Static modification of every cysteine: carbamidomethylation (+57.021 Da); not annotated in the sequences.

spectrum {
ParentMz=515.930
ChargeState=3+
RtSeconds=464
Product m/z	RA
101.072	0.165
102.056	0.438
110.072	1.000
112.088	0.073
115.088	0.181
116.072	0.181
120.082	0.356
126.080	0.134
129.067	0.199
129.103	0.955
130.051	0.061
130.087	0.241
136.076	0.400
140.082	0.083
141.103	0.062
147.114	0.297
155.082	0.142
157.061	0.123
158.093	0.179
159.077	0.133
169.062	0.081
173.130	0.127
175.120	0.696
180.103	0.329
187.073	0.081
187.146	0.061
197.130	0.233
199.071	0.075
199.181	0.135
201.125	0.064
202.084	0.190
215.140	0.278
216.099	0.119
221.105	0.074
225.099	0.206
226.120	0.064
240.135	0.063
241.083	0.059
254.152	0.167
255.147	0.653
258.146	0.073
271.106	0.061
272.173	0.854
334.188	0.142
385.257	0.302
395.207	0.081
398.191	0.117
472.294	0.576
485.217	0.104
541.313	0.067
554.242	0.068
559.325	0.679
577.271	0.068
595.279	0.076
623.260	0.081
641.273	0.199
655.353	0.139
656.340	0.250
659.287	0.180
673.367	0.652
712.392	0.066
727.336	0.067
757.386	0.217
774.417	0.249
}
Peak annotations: 175.120 = y1 +R | 272.173 = y2 +P | 385.257 = y3 +I | 472.294 = y4 +S | 559.325 = y5 +S | 673.367 = y6 +N | 774.417 = y7 +T | 398.191 = b3 +LM[Oxidation]H | 485.217 = b4 +S | 659.287 = b6 +SS | 158.093 = y1-NH3 | 255.147 = y2-NH3 | 541.313 = y5-H2O | 655.353 = y6-H2O | 656.340 = y6-NH3 | 757.386 = y7-NH3 | 197.130 = b2-CH4SO | 334.188 = b3-CH4SO | 554.242 = b5-H2O | 641.273 = b6-H2O | 173.130 = internal SL-CO | 187.146 = internal LT-CO | 201.125 = internal SL | 202.084 = internal NS | 215.140 = internal LT | 216.099 = internal TN | 225.099 = internal HS | 110.072 = imm. H | 112.088 = imm. R-NH3
Assignment: LM[Oxidation]HSSSLTNSSIPR - 99%
Calculated monoisotopic mass: 1544.7617 Da | Explained intensity: 60% | Measured neutral mass: 1544.768 Da | Order taken from the database: L1-H3

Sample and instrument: The biological material was derived from Homo sapiens. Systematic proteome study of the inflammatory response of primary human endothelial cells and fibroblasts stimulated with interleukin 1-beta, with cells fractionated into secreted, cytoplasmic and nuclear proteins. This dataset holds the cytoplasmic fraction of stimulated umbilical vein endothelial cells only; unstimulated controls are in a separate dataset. Recorded for this sample: strain: HUVEC (primary human umbilical vein endothelial cells); material: endothelial cells; treatment: interleukin 1-beta; extract: cytoplasmic fraction; method: Q Exactive, data-dependent acquisition, label-free. The sample was digested using trypsin. Precursor fragmentation: HCD.